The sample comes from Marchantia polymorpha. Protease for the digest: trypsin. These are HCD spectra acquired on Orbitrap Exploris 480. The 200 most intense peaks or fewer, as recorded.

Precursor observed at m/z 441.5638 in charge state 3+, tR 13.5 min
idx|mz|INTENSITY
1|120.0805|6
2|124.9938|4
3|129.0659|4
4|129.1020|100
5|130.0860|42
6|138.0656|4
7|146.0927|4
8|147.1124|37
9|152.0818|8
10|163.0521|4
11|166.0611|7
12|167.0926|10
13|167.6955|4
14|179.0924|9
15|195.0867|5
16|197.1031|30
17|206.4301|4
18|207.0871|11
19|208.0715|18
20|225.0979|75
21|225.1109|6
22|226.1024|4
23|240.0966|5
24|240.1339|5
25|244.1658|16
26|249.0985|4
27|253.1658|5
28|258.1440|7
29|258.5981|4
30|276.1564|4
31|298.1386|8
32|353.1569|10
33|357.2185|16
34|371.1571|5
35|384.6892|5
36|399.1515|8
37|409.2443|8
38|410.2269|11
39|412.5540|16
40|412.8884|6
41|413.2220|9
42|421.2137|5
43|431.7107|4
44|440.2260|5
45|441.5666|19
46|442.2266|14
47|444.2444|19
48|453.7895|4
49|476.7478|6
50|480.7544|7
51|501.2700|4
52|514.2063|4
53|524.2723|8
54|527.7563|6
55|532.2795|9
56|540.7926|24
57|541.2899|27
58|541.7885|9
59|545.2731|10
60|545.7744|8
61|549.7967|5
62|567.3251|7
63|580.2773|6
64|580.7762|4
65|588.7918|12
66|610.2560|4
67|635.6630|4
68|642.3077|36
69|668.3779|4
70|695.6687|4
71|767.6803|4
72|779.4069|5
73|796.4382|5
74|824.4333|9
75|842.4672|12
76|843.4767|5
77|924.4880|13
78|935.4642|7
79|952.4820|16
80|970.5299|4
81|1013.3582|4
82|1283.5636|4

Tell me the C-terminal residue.
Lysine [K].

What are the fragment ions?
147.1124 is y1 | 276.1564 is y2 | 444.2444 is y4 | 357.2185 is y6++ | 842.4672 is y7 | 970.5299 is y8 | 549.7967 is y9++ | 412.5540 is y10+++ | 225.0979 is b2 | 353.1569 is b3 | 610.2560 is b5 | 524.2723 is b9++ | 588.7918 is b10++ | 129.1020 is y1-H2O | 130.0860 is y1-NH3 | 258.1440 is y2-H2O | 413.2220 is y7-NH3++ | 540.7926 is y9-H2O++ | 541.2899 is y9-NH3++ | 207.0871 is b2-H2O | 431.7107 is b7-NH3++ | 580.2773 is b10-NH3++ | 197.1031 is a2 | 441.5666 is precursor+++ | 298.1386 is internal-PAE | 226.1024 is b2 iso1 | 412.8884 is y10+++ iso1 | 541.7885 is y9-NH3++ iso1 | 580.7762 is b10-NH3++ iso1 | 843.4767 is y7 iso1

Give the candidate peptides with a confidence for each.
SHQQELRPAEK [0.99]